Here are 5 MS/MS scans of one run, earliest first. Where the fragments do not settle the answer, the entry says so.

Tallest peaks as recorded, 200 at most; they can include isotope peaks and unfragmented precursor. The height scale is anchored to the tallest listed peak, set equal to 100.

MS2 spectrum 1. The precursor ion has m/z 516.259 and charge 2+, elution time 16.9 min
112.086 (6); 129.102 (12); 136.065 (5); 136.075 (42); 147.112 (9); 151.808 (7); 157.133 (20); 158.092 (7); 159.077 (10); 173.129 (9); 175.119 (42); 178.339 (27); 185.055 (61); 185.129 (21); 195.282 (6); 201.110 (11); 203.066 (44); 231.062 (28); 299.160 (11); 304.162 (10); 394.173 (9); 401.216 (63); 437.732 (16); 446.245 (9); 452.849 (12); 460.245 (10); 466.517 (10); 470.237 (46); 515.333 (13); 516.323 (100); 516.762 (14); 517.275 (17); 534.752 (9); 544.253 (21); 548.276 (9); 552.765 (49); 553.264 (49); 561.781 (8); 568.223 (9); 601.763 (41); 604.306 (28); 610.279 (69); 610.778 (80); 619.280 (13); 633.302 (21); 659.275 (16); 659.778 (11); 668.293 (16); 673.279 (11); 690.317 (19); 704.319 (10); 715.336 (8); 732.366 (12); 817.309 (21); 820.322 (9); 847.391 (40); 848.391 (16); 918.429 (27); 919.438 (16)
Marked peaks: y1 +R 175.119 | y6 604.306 | y7 +Q 732.366 | y8 +D 847.391 | y9 +A 918.429 | b2 +IA 185.129 | y1-NH3 158.092 | y7-NH3 715.336 | a2 157.133 | imm R-NH3 112.086 | y8 isotope 848.391 | y9 isotope 919.438
Sequence: IADQSGDVAR, probability 95%
Theoretical neutral mass: 1030.5043 Da | Backbone bonds with an ion: 5 of 9

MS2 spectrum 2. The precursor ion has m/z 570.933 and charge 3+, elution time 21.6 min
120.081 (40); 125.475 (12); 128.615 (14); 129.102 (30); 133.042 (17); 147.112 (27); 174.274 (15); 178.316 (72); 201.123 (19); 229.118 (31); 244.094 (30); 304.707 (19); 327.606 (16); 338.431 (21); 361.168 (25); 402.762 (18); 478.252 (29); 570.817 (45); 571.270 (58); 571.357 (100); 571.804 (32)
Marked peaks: no ion series assigned
Sequence: not identified

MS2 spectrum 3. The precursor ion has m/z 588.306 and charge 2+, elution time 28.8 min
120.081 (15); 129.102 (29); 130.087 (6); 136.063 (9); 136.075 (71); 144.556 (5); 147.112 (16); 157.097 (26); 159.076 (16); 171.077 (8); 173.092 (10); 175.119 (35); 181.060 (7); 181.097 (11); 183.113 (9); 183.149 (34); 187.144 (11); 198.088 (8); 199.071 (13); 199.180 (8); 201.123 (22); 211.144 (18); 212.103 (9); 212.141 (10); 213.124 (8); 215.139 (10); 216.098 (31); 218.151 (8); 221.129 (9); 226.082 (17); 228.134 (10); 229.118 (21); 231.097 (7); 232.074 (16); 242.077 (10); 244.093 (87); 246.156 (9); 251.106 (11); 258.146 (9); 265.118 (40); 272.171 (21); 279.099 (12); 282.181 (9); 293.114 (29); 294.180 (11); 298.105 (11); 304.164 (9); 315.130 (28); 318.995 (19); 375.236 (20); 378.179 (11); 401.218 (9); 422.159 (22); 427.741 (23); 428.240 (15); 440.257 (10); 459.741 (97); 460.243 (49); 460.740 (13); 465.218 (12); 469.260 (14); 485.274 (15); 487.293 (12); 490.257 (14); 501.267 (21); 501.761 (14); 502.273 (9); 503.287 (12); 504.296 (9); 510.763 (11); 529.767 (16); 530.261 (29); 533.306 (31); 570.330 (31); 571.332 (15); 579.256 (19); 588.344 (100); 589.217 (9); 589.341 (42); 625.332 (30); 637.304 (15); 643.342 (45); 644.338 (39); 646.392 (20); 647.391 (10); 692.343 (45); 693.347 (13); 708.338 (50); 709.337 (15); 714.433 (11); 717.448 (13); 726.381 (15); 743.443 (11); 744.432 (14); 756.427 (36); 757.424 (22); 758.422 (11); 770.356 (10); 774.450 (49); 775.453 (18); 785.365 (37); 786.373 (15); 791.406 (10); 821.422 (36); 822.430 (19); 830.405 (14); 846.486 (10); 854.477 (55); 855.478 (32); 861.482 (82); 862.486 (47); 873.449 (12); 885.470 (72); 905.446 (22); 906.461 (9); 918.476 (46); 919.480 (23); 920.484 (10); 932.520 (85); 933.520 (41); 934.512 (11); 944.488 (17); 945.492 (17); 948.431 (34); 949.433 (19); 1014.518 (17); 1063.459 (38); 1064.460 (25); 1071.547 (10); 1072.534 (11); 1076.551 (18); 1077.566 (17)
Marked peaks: y1 +R 175.119 | y3 +SL 375.236 | y4 +D 490.257 | y5 +M[Oxidation] 637.304 | y6 +A 708.338 | y7 +L 821.422 | y8 +P 918.476 | y8^2+ 459.741 | y10 +GT 1076.551 | b2 +VG 157.097 | b3 +T 258.146 | y6-CH4SO 644.338 | y7-CH4SO 757.424 | y8-CH4SO 854.477 | y8-CH4SO^2+ 427.741 | y9-H2O^2+ 501.267 | y10-H2O^2+ 529.767 | y10-NH3^2+ 530.261 | a2 129.102 | internal PLA 282.181 | y8-CH4SO^2+ isotope 428.240 | y8^2+ isotope 460.243 | y8^2+ 2nd isotope 460.740 | y6 isotope 709.337 | y7-CH4SO isotope 758.422 | y7 isotope 822.430 | y8-CH4SO isotope 855.478 | y8 isotope 919.480 | y8 2nd isotope 920.484
Sequence: VGTPLAM[Oxidation]DSLR, probability 98%
Theoretical neutral mass: 1174.6016 Da | Backbone bonds with an ion: 9 of 10
Likely co-fragmented peptide: IDYC[Carbamidomethyl]SYTVR (2+, m/z 588.77): b2 229.118 | y5 625.332 | y6 785.365 | y7 948.431 | y8 1063.459

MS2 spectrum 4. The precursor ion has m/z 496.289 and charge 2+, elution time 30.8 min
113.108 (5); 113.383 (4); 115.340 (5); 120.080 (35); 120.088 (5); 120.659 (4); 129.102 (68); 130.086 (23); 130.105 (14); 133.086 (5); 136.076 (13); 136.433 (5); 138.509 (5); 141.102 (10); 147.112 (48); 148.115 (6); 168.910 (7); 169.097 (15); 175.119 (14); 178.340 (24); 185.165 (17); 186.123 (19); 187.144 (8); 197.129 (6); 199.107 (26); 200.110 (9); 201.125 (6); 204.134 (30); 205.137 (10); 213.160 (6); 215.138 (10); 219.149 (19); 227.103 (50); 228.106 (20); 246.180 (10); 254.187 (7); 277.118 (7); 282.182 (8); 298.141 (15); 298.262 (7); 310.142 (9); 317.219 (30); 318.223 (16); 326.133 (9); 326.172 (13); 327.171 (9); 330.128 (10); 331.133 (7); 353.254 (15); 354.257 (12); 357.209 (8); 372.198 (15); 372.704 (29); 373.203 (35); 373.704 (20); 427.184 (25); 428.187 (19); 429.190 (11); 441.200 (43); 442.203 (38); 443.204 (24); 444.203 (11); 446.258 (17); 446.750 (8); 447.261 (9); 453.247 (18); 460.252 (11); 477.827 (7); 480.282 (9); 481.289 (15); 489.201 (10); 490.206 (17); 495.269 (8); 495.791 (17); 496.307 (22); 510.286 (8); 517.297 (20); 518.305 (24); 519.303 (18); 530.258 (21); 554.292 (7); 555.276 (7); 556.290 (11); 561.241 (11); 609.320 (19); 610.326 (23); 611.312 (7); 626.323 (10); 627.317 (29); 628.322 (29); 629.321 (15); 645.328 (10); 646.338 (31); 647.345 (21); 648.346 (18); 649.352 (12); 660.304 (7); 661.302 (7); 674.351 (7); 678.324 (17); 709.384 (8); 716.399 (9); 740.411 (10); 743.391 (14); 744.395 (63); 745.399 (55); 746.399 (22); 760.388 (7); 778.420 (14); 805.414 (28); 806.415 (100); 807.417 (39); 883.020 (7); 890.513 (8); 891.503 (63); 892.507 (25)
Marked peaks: no ion series assigned
Sequence: none found

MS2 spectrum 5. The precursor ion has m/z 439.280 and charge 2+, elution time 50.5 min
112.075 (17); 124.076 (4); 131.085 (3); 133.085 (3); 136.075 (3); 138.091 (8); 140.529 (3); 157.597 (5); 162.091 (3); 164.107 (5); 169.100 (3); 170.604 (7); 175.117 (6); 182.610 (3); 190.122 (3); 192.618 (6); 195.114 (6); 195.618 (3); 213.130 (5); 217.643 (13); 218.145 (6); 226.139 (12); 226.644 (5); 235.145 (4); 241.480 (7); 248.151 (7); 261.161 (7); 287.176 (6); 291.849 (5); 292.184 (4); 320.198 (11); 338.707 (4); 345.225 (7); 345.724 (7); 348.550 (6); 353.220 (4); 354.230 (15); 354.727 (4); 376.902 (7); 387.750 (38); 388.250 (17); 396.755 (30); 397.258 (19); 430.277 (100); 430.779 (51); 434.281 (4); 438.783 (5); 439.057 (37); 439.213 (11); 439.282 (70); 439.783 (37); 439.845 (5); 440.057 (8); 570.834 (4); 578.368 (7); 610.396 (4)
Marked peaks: no ion series assigned
Sequence: unknown

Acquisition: In terms of species, the sample is from Arabidopsis thaliana. Anti-FLAG immunoprecipitation; reduction with DTT, acrylamide alkylation, FASP trypsin digestion; nanoLC (EASY-nLC 1200, C18) coupled to Orbitrap Fusion Lumos, HCD data-dependent MS/MS; Proteome Discoverer/Mascot search with lysine ubiquitination. Sample details: treatment: anti-FLAG immunoprecipitation. Enzyme used for proteolysis: trypsin. Setup: Orbitrap Fusion Lumos, HCD.